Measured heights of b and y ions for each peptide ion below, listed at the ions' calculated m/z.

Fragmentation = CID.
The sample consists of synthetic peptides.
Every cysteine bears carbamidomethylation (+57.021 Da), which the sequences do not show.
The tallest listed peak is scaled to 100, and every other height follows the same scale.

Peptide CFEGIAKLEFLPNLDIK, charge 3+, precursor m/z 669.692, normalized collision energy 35
- m/z 260.197 (11.00) (y2)
- m/z 308.106 (10.00) (b2)
- m/z 350.205 (11.00) (y6^2)
- m/z 375.224 (2.00) (y3)
- m/z 406.747 (4.00) (y7^2)
- m/z 437.149 (13.00) (b3)
- m/z 460.239 (3.00) (b8^2)
- m/z 480.282 (2.00) (y8^2)
- m/z 488.308 (1.00) (y4)
- m/z 494.170 (3.00) (b4)
- m/z 524.760 (11.00) (b9^2)
- m/z 598.294 (17.00) (b10^2)
- m/z 601.345 (2.00) (y10^2)
- m/z 602.351 (11.00) (y5)
- m/z 607.254 (9.00) (b5)
- m/z 654.836 (22.00) (b11^2)
- m/z 678.292 (5.00) (b6)
- m/z 699.404 (100.00) (y6)
- m/z 700.911 (52.00) (y12^2)
- m/z 703.363 (4.00) (b12^2)
- m/z 757.453 (5.00) (y13^2)
- m/z 760.384 (1.00) (b13^2)
- m/z 785.964 (50.00) (y14^2)
- m/z 806.387 (4.00) (b7)
- m/z 812.488 (13.00) (y7)
- m/z 816.926 (1.00) (b14^2)
- m/z 850.485 (79.98) (y15^2)
- m/z 874.440 (23.00) (b15^2)
- m/z 919.471 (3.00) (b8)
- m/z 924.019 (5.00) (y16^2)
- m/z 930.982 (2.00) (b16^2)
- m/z 959.556 (20.00) (y8)
- m/z 1048.513 (6.00) (b9)
- m/z 1088.599 (5.00) (y9)
- m/z 1195.582 (7.00) (b10)
- m/z 1201.683 (3.00) (y10)
- m/z 1308.666 (8.00) (b11)

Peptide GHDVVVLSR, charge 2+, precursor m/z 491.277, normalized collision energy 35
- m/z 175.119 (2.00) (y1)
- m/z 195.088 (12.00) (b2)
- m/z 262.151 (3.00) (y2)
- m/z 310.115 (8.00) (b3)
- m/z 375.235 (5.00) (y3)
- m/z 409.183 (12.00) (b4)
- m/z 462.767 (4.00) (y8^2)
- m/z 474.303 (100.00) (y4)
- m/z 508.251 (6.00) (b5)
- m/z 573.372 (20.00) (y5)
- m/z 607.320 (4.00) (b6)
- m/z 672.440 (14.00) (y6)
- m/z 720.404 (4.00) (b7)
- m/z 787.467 (36.01) (y7)
- m/z 807.436 (2.00) (b8)

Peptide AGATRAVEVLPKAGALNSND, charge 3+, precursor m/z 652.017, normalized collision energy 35
- m/z 229.130 (2.17) (b5^2)
- m/z 248.088 (5.44) (y2)
- m/z 335.120 (8.70) (y3)
- m/z 378.704 (6.52) (b8^2)
- m/z 428.238 (85.89) (b9^2)
- m/z 449.163 (21.74) (y4)
- m/z 457.252 (3.26) (b5)
- m/z 484.780 (89.11) (b10^2)
- m/z 493.749 (55.42) (y10^2)
- m/z 528.289 (8.70) (b6)
- m/z 533.306 (14.14) (b11^2)
- m/z 550.291 (9.78) (y11^2)
- m/z 562.247 (9.78) (y5)
- m/z 597.354 (17.40) (b12^2)
- m/z 599.825 (11.96) (y12^2)
- m/z 627.357 (13.05) (b7)
- m/z 633.284 (41.31) (y6)
- m/z 661.383 (13.05) (b14^2)
- m/z 664.346 (3.26) (y13^2)
- m/z 690.305 (8.70) (y7)
- m/z 696.902 (18.48) (b15^2)
- m/z 713.880 (4.35) (y14^2)
- m/z 749.399 (6.52) (y15^2)
- m/z 753.444 (66.31) (b16^2)
- m/z 756.400 (31.52) (b8)
- m/z 761.342 (13.05) (y8)
- m/z 810.465 (100.00) (b17^2)
- m/z 827.450 (6.52) (y16^2)
- m/z 853.981 (45.65) (b18^2)
- m/z 855.468 (65.23) (b9)
- m/z 877.973 (5.44) (y17^2)
- m/z 889.437 (4.35) (y9)
- m/z 911.003 (21.74) (b19^2)
- m/z 913.492 (4.35) (y18^2)
- m/z 942.003 (5.44) (y19^2)
- m/z 968.552 (71.73) (b10)
- m/z 986.490 (77.20) (y10)
- m/z 1065.605 (1.09) (b11)
- m/z 1099.574 (3.26) (y11)

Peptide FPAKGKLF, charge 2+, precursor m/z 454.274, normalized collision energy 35
- m/z 166.086 (10.00) (y1)
- m/z 245.128 (9.00) (b2)
- m/z 279.170 (5.00) (y2)
- m/z 315.192 (2.00) (b6^2)
- m/z 316.166 (6.00) (b3)
- m/z 332.213 (9.00) (y6^2)
- m/z 371.734 (26.00) (b7^2)
- m/z 380.739 (100.00) (y7^2)
- m/z 407.265 (2.00) (y3)
- m/z 444.261 (27.00) (b4)
- m/z 464.287 (7.00) (y4)
- m/z 501.282 (1.00) (b5)
- m/z 592.382 (9.00) (y5)
- m/z 629.377 (11.00) (b6)
- m/z 663.419 (23.00) (y6)
- m/z 742.461 (7.00) (b7)
- m/z 760.472 (8.00) (y7)